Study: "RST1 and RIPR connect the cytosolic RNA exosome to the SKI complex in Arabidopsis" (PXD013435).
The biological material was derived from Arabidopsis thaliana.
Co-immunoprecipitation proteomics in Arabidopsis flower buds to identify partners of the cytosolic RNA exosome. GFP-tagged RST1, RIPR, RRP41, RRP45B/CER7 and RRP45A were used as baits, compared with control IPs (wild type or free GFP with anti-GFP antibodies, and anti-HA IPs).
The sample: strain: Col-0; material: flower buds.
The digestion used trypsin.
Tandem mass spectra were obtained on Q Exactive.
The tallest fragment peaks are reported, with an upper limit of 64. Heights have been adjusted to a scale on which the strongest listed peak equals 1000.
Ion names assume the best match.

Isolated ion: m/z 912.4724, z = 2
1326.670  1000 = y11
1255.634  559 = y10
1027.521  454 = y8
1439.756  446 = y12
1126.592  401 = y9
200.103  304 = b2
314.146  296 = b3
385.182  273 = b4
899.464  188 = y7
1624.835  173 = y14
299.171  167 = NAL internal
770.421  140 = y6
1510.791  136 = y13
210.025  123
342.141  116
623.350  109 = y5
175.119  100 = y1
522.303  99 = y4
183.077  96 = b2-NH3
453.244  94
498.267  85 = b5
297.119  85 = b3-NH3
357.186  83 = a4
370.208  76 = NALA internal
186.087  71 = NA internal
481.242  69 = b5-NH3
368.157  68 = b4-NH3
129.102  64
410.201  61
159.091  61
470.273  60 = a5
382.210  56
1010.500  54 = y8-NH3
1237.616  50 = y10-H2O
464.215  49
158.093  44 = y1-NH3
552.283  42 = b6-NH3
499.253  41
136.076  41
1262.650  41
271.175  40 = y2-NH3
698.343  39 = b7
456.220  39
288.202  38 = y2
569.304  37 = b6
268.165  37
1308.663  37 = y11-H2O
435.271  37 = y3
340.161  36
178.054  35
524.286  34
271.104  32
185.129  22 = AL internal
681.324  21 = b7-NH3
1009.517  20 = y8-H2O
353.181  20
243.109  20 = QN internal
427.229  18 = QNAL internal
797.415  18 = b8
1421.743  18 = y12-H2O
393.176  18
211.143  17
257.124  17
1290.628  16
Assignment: AQNALAEVQEFTSFLR, 0.99
Calculated monoisotopic mass: 1822.9214 Da
Error: +4.9 ppm
Cleavages seen: 14 of 15
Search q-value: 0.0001
Precursor neutral mass: 1822.930 Da
Order not shown by the fragments: A1-Q2